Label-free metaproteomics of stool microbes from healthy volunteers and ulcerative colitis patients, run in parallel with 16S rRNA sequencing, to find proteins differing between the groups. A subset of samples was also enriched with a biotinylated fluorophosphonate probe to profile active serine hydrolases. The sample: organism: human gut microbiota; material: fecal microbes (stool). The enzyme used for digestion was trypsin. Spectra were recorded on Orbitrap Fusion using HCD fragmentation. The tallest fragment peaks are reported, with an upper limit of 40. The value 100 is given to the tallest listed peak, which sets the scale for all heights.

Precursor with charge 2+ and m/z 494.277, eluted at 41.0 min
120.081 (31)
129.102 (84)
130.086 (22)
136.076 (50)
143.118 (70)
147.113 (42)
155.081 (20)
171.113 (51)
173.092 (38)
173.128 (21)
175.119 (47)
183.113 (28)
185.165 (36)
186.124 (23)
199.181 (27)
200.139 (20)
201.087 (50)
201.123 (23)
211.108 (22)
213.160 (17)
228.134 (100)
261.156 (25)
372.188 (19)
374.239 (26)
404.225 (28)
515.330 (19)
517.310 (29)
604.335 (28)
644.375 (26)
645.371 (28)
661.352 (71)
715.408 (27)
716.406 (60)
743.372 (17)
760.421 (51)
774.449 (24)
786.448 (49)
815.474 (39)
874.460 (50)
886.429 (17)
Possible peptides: {"INVGTELNK": 0.99}
Chemical formula: C42H74N12O15; Calculated monoisotopic mass: 986.5397 Da; Backbone bonds with an ion: 7 of 8; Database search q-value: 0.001; Observed mass: 986.539 Da; Residues the ladder does not order: T5-E6
What each peak is: 129.102 -> y1-H2O, 130.086 -> y1-NH3, 147.113 -> y1, 200.139 -> a2, 211.108 -> b2-NH3, 228.134 -> b2, 261.156 -> y2, 372.188 -> int NVGT, 374.239 -> y3, 604.335 -> y5, 661.352 -> y6, 760.421 -> y7, 874.460 -> y8